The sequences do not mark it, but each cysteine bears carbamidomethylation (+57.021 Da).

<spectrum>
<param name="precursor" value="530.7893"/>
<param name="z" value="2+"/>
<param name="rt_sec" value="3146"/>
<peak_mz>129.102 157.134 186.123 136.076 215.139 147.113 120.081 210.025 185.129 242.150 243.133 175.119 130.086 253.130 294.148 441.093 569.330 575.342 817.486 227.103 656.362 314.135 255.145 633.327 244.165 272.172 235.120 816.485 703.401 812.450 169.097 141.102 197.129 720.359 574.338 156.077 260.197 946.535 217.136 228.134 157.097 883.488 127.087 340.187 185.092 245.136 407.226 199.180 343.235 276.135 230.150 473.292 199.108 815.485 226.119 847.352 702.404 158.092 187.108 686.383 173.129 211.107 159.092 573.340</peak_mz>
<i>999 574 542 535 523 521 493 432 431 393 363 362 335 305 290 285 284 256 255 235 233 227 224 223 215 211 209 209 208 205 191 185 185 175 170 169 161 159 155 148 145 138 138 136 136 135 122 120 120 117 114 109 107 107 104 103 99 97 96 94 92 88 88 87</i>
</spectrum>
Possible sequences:
#1 IAGVSPEIM(ox)K | 99%
Mods: oxidation on M9 | Chemical formula: C46H81N11O15S | Precursor mass error: +0.6 ppm | Intensity explained: 37% | Cleavages seen: 6 of 9 | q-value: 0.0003 | Precursor neutral mass: 1059.564 Da
Labelled peaks: 147.113 y1; 294.148 y2; 633.327 y5; 720.359 y6; 185.129 b2; 242.150 b3; 129.102 y1-H2O; 130.086 y1-NH3; 230.150 y2-CH4SO; 343.235 y3-CH4SO; 569.330 y5-CH4SO; 656.362 y6-CH4SO; 812.450 y8-CH4SO; 883.488 y9-CH4SO; 157.134 a2; 228.134 int(AGV); 314.135 int(SPE); 340.187 int(PEI)

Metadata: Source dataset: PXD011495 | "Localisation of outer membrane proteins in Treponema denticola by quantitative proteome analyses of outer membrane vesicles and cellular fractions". Derived from Treponema denticola ATCC 35405. The enzyme used for digestion was trypsin. The peptides were measured on Q Exactive.